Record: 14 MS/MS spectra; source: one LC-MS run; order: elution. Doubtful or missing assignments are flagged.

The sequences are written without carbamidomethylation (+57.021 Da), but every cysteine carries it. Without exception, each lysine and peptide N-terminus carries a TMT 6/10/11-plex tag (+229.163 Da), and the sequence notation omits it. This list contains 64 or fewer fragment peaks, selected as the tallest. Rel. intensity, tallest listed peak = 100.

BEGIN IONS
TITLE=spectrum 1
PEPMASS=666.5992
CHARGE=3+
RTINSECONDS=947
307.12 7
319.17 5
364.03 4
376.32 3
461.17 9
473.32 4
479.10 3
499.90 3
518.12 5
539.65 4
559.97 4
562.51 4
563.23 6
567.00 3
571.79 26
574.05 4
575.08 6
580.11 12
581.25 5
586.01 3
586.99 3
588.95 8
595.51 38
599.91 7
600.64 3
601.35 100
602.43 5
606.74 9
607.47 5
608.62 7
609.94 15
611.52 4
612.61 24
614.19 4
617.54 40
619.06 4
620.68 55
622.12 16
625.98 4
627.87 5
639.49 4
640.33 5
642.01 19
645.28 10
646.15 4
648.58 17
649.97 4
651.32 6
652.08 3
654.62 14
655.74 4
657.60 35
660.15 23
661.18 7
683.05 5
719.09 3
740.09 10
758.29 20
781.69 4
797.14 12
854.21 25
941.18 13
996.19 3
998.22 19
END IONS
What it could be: unidentified

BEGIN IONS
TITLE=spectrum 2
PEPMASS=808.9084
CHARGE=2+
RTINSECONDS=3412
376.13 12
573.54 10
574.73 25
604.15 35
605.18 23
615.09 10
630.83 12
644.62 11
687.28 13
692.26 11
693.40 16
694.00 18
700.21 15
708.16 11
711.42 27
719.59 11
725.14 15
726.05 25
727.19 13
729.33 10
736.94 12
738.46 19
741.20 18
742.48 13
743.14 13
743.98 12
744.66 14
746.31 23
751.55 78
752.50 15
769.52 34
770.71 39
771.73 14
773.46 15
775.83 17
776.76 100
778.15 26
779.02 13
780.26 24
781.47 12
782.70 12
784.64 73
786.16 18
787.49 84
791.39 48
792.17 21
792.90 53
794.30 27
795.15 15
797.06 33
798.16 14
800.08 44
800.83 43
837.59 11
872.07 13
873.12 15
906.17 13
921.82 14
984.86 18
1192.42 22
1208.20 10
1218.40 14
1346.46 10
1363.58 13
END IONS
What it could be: unidentified

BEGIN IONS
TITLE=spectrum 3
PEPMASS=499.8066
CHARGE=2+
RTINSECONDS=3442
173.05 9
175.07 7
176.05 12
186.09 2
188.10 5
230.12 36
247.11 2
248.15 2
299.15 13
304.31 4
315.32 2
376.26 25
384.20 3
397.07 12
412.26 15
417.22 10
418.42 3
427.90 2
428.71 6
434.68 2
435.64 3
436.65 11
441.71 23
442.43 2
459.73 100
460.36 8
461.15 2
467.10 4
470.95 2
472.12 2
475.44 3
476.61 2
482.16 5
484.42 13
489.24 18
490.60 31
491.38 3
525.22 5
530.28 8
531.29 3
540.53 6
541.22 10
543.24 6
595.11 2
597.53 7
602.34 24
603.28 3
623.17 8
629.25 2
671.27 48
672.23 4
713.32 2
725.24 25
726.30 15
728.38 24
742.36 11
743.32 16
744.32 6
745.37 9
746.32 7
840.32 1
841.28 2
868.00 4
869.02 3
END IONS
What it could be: no peptide assigned

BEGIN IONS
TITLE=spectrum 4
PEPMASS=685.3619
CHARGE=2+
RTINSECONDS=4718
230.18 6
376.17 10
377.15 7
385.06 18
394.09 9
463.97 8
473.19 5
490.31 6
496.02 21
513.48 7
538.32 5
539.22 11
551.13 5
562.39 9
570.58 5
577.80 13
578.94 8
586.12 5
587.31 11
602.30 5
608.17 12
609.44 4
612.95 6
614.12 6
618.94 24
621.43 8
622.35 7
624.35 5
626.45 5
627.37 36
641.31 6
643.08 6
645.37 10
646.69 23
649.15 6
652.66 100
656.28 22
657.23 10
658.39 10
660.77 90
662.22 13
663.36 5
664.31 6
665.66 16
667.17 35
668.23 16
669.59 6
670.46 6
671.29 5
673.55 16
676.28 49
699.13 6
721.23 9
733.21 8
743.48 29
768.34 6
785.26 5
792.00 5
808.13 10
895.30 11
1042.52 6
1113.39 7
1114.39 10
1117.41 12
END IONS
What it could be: unknown

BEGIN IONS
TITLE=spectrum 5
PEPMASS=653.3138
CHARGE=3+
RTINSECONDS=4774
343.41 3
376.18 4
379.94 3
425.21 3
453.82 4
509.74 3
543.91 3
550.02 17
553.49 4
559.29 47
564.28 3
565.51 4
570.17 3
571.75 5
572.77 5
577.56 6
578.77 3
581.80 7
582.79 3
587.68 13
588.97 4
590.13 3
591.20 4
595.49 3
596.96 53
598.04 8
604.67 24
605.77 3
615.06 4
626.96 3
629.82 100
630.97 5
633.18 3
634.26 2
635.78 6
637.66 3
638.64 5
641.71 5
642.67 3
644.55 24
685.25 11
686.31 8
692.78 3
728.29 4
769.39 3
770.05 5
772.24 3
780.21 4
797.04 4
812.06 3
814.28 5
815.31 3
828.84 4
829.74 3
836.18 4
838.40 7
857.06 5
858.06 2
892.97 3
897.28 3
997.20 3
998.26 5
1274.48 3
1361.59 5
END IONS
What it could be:
1. YIGGCCGFEPYHIR [likely]
Ion assignments:
425.21 y3
509.74 y8++
685.25 y5
814.28 y6
815.31 y6 M+1

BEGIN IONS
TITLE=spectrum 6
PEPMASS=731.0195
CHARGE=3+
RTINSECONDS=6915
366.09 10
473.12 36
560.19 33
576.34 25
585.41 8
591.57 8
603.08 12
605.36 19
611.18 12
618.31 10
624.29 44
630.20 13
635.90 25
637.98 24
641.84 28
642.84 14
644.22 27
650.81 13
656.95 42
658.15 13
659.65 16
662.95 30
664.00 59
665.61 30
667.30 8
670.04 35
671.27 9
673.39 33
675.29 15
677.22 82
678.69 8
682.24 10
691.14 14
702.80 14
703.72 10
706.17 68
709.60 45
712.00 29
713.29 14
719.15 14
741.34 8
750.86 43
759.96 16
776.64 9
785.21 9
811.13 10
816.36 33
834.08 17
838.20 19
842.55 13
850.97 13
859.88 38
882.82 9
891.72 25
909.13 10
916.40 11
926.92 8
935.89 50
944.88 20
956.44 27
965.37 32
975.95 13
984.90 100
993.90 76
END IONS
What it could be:
1. SQSQAS[Phospho]LTGLAFMSPSNR [possible]
2. SQS[Phospho]QASLTGLAFMSPSNR [unlikely]
3. SQSQASLT[Phospho]GLAFMSPSNR [unlikely]
4. S[Phospho]QSQASLTGLAFMSPSNR [unlikely]
These differ only in where the modification sits.
Ion assignments (best match):
473.12 y4
560.19 y5
585.41 b9++
641.84 b10++
677.22 b11++
691.14 y6
713.29 b5-H2O
750.86 b12++
811.13 b14-H3PO4++
816.36 b13++
838.20 y7
859.88 b14++

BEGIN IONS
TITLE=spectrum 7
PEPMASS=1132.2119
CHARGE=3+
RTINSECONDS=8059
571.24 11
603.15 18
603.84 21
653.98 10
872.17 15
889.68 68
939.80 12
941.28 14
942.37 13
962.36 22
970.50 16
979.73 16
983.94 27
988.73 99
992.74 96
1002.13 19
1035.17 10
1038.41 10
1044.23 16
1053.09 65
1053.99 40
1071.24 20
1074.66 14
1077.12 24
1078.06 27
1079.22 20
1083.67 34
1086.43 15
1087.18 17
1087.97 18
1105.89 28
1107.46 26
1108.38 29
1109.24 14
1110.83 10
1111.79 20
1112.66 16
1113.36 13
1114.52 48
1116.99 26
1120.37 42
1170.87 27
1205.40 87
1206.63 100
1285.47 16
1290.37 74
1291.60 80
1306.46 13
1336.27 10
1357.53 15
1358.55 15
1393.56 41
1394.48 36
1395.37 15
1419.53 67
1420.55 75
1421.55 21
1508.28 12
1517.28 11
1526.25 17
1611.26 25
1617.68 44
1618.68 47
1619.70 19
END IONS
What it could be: no confident match

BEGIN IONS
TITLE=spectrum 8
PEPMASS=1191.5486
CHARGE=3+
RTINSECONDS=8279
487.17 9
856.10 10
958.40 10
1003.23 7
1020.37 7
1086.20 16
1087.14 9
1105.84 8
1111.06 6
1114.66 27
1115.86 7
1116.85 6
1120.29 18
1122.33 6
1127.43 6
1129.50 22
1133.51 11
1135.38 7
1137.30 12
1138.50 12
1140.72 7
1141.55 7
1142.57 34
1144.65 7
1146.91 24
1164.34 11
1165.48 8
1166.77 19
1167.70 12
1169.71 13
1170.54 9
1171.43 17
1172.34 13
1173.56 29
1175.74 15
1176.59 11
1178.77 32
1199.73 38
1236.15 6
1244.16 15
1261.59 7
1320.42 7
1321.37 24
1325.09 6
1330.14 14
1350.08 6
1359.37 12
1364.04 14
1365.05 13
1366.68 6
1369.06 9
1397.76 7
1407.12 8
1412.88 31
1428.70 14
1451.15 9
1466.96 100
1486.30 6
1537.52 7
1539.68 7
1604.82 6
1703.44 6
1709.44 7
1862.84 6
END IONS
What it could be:
1. TVAISDAAQLPQDYCTT[Phospho]PGGTLFSTT[Phospho]PGGTR [possible]
2. TVAISDAAQLPQDYCTT[Phospho]PGGTLFS[Phospho]TTPGGTR [unlikely]
3. TVAISDAAQLPQDYCT[Phospho]TPGGTLFSTT[Phospho]PGGTR [unlikely]
4. TVAISDAAQLPQDYCTT[Phospho]PGGTLFST[Phospho]TPGGTR [unlikely]
These differ only in where the modification sits.
Ion assignments (best match):
487.17 y5
856.10 y16++
958.40 b8
1129.50 b20-H3PO4++
1169.71 b20-H2O++
1178.77 b20++
1199.73 b10
1244.16 y22++
1330.14 y25-H3PO4++
1350.08 b23-H2O++
1359.37 b23++
1428.70 y14
1539.68 b13
1862.84 b15

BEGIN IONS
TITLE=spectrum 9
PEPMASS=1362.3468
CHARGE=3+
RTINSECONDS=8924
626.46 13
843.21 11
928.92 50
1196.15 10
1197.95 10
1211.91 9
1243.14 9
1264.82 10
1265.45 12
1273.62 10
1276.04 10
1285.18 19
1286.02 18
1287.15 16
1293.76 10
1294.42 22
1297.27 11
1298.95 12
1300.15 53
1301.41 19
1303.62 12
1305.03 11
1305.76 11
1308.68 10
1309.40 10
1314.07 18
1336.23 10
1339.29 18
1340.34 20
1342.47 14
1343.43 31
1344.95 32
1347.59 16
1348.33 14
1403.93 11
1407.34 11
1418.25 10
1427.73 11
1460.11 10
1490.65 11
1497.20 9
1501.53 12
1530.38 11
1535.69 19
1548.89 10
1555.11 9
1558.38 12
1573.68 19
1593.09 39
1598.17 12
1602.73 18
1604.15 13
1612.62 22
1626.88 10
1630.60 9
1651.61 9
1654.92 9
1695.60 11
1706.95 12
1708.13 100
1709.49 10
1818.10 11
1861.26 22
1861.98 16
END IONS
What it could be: no peptide assigned

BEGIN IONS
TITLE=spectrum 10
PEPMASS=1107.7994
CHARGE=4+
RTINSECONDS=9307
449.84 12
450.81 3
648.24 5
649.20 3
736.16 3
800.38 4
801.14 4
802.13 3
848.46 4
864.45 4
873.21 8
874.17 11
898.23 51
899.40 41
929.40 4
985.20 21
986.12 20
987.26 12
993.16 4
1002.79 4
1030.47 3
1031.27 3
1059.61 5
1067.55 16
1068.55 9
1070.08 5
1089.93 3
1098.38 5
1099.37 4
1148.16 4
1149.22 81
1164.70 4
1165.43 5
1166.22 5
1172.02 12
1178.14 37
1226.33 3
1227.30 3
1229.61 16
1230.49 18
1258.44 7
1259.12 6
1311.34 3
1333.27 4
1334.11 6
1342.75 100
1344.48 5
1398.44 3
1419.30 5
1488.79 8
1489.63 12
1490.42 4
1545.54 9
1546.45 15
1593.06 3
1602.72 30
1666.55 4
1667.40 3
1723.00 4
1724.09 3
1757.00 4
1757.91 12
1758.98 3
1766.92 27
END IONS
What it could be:
1. EASS[Phospho]PPTHIQLQEEM[Oxidation]EPVEGPAPPVLIQLSPPNTDAGAR [likely]
2. EAS[Phospho]SPPTHIQLQEEM[Oxidation]EPVEGPAPPVLIQLSPPNTDAGAR [unlikely]
3. EASSPPT[Phospho]HIQLQEEM[Oxidation]EPVEGPAPPVLIQLSPPNTDAGAR [unlikely]
These differ only in where the modification sits.
Ion assignments (best match):
449.84 y9++
801.14 y8
898.23 y9
985.20 y10
1226.33 y12
1229.61 b19++ or b9
1488.79 b25++
1545.54 b26++
1766.92 y33-H2O++

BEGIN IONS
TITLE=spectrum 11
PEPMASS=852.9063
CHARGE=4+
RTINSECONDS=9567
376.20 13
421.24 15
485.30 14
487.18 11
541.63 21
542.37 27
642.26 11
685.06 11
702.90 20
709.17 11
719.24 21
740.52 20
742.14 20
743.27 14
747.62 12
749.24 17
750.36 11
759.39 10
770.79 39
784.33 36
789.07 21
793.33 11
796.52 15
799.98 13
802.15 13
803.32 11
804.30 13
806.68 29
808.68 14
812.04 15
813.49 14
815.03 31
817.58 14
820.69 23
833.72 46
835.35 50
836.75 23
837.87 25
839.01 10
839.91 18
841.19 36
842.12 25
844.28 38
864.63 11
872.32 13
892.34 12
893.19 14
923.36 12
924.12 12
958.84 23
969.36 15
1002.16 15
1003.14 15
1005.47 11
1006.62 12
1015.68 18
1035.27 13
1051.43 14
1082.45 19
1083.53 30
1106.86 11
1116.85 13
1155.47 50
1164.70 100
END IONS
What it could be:
1. VALGDGVQLPPGDYSTTPGGTLFST[Phospho]T[Phospho]PGGTR [unlikely]
2. VALGDGVQLPPGDYSTTPGGTLFS[Phospho]TT[Phospho]PGGTR [unlikely]
3. VALGDGVQLPPGDYSTT[Phospho]PGGTLFSTT[Phospho]PGGTR [unlikely]
4. VALGDGVQLPPGDYS[Phospho]TTPGGTLFSTT[Phospho]PGGTR [unlikely]
These differ only in where the modification sits.
Ion assignments (best match):
487.18 y5
742.14 b6
841.19 b7
969.36 b8
1082.45 b9
1083.53 y9

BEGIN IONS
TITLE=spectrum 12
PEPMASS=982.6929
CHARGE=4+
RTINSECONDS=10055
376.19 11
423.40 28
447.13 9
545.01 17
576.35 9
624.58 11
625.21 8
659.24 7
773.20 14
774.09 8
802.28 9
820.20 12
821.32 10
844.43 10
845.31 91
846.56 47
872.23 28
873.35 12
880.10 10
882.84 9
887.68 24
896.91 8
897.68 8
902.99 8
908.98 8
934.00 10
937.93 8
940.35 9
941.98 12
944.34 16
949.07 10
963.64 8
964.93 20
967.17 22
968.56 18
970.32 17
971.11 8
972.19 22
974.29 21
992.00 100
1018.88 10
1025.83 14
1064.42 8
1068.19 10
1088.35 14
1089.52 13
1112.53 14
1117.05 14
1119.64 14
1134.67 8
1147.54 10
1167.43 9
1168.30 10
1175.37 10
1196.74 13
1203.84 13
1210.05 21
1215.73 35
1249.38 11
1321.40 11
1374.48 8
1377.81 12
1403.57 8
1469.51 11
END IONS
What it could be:
1. DTVNNVDTSS[Phospho]SDFTMLQEMEEASLEPENEK [unlikely]
2. DTVNNVDTSSS[Phospho]DFTMLQEMEEASLEPENEK [unlikely]
3. DTVNNVDTS[Phospho]SSDFTMLQEMEEASLEPENEK [unlikely]
4. DTVNNVDTSSSDFT[Phospho]MLQEMEEASLEPENEK [unlikely]
These differ only in where the modification sits.
Ion assignments (best match):
376.19 y1
659.24 b4
773.20 b5
774.09 b5 M+1
845.31 y5
846.56 b13++
872.23 b6
873.35 b6 M+1
896.91 b14++
970.32 b7-NH3 or b16-H3PO4++
974.29 y6
1018.88 b16++
1068.19 y16++
1088.35 b8
1147.54 b18++
1175.37 b9
1203.84 b19-H2O++
1374.48 y10

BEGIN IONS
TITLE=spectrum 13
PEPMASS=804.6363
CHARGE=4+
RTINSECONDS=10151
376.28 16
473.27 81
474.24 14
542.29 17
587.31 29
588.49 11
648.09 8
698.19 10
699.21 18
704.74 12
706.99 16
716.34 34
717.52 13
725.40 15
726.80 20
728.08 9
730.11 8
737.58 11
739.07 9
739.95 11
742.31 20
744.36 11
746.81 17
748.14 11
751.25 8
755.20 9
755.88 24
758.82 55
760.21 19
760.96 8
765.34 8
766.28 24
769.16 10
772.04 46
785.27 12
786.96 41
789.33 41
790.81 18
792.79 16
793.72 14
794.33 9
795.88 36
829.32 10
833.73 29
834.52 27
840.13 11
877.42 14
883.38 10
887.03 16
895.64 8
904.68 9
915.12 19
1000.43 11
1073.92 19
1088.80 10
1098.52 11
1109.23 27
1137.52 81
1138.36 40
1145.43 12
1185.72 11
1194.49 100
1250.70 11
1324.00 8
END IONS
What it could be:
1. SPWSM[Oxidation]DENLMHISY[Phospho]EAGILENPK [unlikely]
2. SPWSMDENLM[Oxidation]HISY[Phospho]EAGILENPK [unlikely]
3. S[Phospho]PWSM[Oxidation]DENLMHISYEAGILENPK [unlikely]
4. SPWS[Phospho]M[Oxidation]DENLMHISYEAGILENPK [unlikely]
These differ only in where the modification sits.
Ion assignments (best match):
376.28 y1
473.27 y2
474.24 y2 M+1
587.31 y3
588.49 y3 M+1
716.34 y4
717.52 y4 M+1
765.34 y11++
786.96 b11++
829.32 y5
1073.92 b15++
1109.23 b16++
1137.52 b17++
1194.49 b18++
1250.70 b19++

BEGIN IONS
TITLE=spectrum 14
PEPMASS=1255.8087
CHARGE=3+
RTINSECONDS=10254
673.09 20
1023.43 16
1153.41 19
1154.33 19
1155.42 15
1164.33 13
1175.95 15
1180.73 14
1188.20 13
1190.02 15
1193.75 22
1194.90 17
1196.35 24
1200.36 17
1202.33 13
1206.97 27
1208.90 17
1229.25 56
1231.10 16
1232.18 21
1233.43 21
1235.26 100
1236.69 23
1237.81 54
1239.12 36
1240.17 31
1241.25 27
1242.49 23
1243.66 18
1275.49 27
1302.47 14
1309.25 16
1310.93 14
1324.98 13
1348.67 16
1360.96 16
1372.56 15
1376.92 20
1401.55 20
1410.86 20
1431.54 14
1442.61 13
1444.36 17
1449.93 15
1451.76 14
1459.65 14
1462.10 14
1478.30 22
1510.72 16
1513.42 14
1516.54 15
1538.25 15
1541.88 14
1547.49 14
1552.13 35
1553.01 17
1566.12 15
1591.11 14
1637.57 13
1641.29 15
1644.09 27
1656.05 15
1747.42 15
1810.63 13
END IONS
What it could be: unidentified

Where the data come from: The sample analysed here came from Mus musculus. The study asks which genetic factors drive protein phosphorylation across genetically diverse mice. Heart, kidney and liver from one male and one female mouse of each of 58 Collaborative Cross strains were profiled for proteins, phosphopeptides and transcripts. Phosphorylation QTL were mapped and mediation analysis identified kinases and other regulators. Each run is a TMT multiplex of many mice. Sample details: strain: Collaborative Cross strains (mixed in multiplex); material: liver; treatment: fasted 6 hours; extract: Fe-NTA phosphopeptide enrichment; multiplexed samples: male and female mice of 58 Collaborative Cross strains plus pooled reference. Digest: trypsin. Ions fragmented via CID. Fragments were measured at unit resolution, so match them within 0.5 m/z.